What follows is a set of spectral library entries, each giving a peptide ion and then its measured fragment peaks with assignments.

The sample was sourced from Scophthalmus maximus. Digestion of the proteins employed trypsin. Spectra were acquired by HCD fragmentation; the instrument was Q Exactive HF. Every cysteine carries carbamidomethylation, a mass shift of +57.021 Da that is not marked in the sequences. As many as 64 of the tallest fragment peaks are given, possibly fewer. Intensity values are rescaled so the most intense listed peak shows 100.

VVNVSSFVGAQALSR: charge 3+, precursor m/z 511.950
```text
(110.0716 : 8)
(120.0807 : 64) = imm. F
(129.0660 : 12)
(129.1021 : 22)
(130.0862 : 12)
(132.0773 : 7)
(136.0756 : 10)
(143.1183 : 10)
(147.1129 : 30)
(157.1335 : 89)
(171.1494 : 42) = a2
(173.1284 : 24)
(175.1190 : 14) = y1
(185.1283 : 44)
(186.1246 : 20)
(199.1083 : 17)
(199.1442 : 21) = b2
(201.1237 : 28)
(214.1185 : 17)
(227.1036 : 15)
(244.1656 : 11)
(256.1637 : 11)
(262.1508 : 13) = y2
(278.6629 : 13) = y5-H2O++
(313.1877 : 16) = b3
(346.2091 : 9)
(375.2354 : 23) = y3
(391.2360 : 7)
(412.2549 : 11) = b4
(445.2776 : 8)
(446.2727 : 46) = y4
(462.8015 : 9)
(505.2668 : 12)
(516.3167 : 12)
(557.3031 : 10) = y5-NH3
(568.3109 : 9) = b6-H2O
(574.3329 : 41) = y5
(575.3226 : 20)
(617.3402 : 8)
(618.3528 : 15)
(634.3271 : 8)
(644.3269 : 10)
(645.3782 : 33)
(653.3336 : 13)
(685.3680 : 9) = y7-NH3
(695.8787 : 9)
(702.3891 : 100) = y7
(709.8742 : 8)
(715.3802 : 11) = b7-H2O
(722.3818 : 27)
(733.3922 : 8) = b7
(764.4487 : 8)
(765.4287 : 20)
(766.4258 : 34)
(795.4420 : 22)
(801.4523 : 20) = y8
(821.4510 : 17)
(823.4341 : 13)
(836.4592 : 36)
(837.4605 : 91)
(924.4605 : 15)
(925.4929 : 10)
(948.5194 : 8) = y9
(1122.6063 : 13)
```
Estimated confidence: 0.99

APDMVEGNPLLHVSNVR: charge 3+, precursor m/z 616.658
```text
(110.0707 : 46) = imm. H
(115.0875 : 15)
(120.0810 : 50)
(129.0656 : 12)
(129.1026 : 36)
(136.0758 : 34)
(141.1015 : 19) = a2
(143.0811 : 12)
(143.1178 : 14)
(147.1132 : 15)
(159.0916 : 18)
(173.1293 : 19)
(175.1193 : 46) = y1
(182.0454 : 30)
(185.1649 : 49)
(201.1243 : 12)
(213.0869 : 29)
(213.1598 : 16)
(219.1479 : 11)
(225.9670 : 17)
(228.0964 : 12)
(246.0434 : 13)
(278.0792 : 12)
(284.1247 : 23) = b3
(288.2021 : 21)
(320.0917 : 22)
(339.1647 : 10)
(356.2001 : 23) = y6++
(409.2360 : 27)
(415.1680 : 14) = b4
(475.2644 : 12) = y4
(506.1862 : 51)
(517.8077 : 26) = y9++
(574.3257 : 30) = y5
(589.2899 : 17)
(592.9730 : 27) = y16+++
(595.3101 : 11)
(648.8271 : 24)
(659.3550 : 25) = y12-NH3++
(667.8643 : 44) = y12++
(698.3728 : 25)
(698.8642 : 12)
(708.3496 : 32)
(708.8633 : 12)
(711.3876 : 48) = y6
(717.4005 : 33) = y13++
(718.3743 : 14)
(728.3937 : 64)
(733.3837 : 25)
(765.3980 : 17)
(782.9270 : 21) = y14++
(801.4257 : 16)
(817.4694 : 44)
(818.9107 : 14)
(819.4276 : 100)
(824.4945 : 17)
(825.4811 : 11)
(840.4464 : 21) = y15++
(840.9316 : 16)
(868.9762 : 16)
(869.4610 : 12)
(1016.5125 : 44)
(1034.6168 : 13) = y9
(1205.6993 : 13)
```
Estimated confidence: 0.90